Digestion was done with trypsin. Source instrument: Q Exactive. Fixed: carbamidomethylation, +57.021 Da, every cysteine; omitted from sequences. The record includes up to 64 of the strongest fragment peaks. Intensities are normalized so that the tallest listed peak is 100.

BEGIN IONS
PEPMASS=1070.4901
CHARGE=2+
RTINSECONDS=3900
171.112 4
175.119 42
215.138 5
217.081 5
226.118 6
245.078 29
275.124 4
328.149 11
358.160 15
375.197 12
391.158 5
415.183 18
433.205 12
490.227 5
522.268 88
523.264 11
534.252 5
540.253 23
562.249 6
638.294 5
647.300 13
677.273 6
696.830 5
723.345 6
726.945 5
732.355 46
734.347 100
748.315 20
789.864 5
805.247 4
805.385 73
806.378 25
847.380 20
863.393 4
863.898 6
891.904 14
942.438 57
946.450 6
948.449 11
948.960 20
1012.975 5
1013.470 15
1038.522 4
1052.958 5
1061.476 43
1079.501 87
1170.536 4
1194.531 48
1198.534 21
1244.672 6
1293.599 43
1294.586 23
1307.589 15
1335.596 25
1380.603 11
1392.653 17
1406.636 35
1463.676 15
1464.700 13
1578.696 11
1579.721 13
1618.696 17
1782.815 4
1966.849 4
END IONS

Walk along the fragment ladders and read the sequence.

The precursor m/z of 1070.4901 at charge 2+ translates to a neutral mass of 2138.966 Da.

y ions, from the C-terminus, starting at water plus a proton (19.018):
y1 175.119: +156.101 = R
y3 375.197: +200.078 = a gap that could be A + E
y4 522.268: +147.071 = F
y6 734.347: +212.079 = a gap that could be D + P
y7 805.385: +71.038 = A
y8 942.438: +137.053 = H
y9 1079.501: +137.063 = H
y10 1194.531: +115.030 = D
y11 1293.599: +99.068 = V
y12 1392.653: +99.054 = V
y13 1463.676: +71.023 = A
Subtracting the last y ion from MH+: 676.30 = a stretch that the mass alone does not identify

b series, N-terminal end first, starting from the mass of a proton (1.007):
b2 245.078: +244.071 = a gap that could be D + E, or M(+15.99) + P
b3 358.160: +113.082 = L/I
b4 415.183: +57.023 = G
b5 562.249: +147.066 = F
b6 677.273: +115.024 = D
b7 748.315: +71.042 = A
b8 847.380: +99.065 = V
b9 946.450: +99.070 = V
b10 1061.476: +115.026 = D
b11 1198.534: +137.058 = H
b12 1335.596: +137.062 = H
b13 1406.636: +71.040 = A
b15 1618.696: +212.060 = a gap that could be D + P

Combined: <gap 244.071>LGFDAVVDHHA<gap 212.060>F<gap 200.078>R. These steps give only the mass of each gap. Read L as L or I.

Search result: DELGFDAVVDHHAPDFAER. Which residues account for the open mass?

244.071 Da is DE, whose residues add up to 244.070.
212.060 Da is PD, whose residues add up to 212.080.
200.078 Da is AE, whose residues add up to 200.080.
Total: 2138.966 Da calculated, 2138.966 Da from the precursor.

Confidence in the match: 99%
Ion assignments:
internal-LG	171.112
y1	175.119
a2	217.081
b2	245.078
internal-HH	275.124
b3	358.160
y3	375.197
internal-GFDA	391.158
b4	415.183
internal-LGFD	433.205
y4	522.268
a5	534.252
y9^2	540.253
b5	562.249
y11-18^2	638.294
y11^2	647.300
b6	677.273
y12^2	696.830
y13-18^2	723.345
y13^2	732.355
y6	734.347
b7	748.315
y14^2	789.864
y7	805.385
b8	847.380
y15^2	863.393
y15^2 iso1	863.898
y16^2	891.904
y8	942.438
b9	946.450
y17^2	948.449
y18^2	1012.975
b10	1061.476
y9	1079.501
a11	1170.536
y10	1194.531
b11	1198.534
y11	1293.599
a12	1307.589
b12	1335.596
y12	1392.653
b13	1406.636
y13	1463.676
b15	1618.696
y16	1782.815